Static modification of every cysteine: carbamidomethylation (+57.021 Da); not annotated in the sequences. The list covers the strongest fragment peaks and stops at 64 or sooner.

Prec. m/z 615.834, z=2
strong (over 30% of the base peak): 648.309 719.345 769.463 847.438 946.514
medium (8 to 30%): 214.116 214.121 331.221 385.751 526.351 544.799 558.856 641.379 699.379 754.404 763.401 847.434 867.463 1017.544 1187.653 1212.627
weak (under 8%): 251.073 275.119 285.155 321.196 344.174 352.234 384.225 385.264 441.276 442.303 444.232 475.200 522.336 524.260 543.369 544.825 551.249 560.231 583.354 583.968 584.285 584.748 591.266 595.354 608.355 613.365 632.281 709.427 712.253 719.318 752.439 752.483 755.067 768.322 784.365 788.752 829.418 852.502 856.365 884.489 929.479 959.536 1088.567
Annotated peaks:
m/z 551.249: y5
m/z 648.309: y6 +P
m/z 719.345: y7 +A
m/z 847.438: y8 +K
m/z 946.514: y9 +V
m/z 1017.544: y10 +A
m/z 1088.567: y11 +A
m/z 544.799: y11^2
m/z 214.121: b2 +(+43.01)-VA
m/z 285.155: b3 +A
m/z 384.225: b4 +V
m/z 583.354: b6 +KA
m/z 884.489: b9 +PGF
m/z 829.418: y8-H2O
m/z 929.479: y9-NH3
m/z 867.463: b9-NH3
Top hit: (+43.01)-VAAVKAPGFGDR
Estimated probability: 0.80
Alternative assignments: anything else (confidence 0.20)

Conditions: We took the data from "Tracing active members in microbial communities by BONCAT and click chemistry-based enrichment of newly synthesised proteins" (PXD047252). Species in the dataset: Saccharomyces cerevisiae and Escherichia coli str. K-12 substr. W3110. Sample details: extract: newly synthesised protein eluate (amino acid-blocked streptavidin beads). Cleavage enzyme: trypsin. Which instrument? Bruker Daltonics timsTOF series.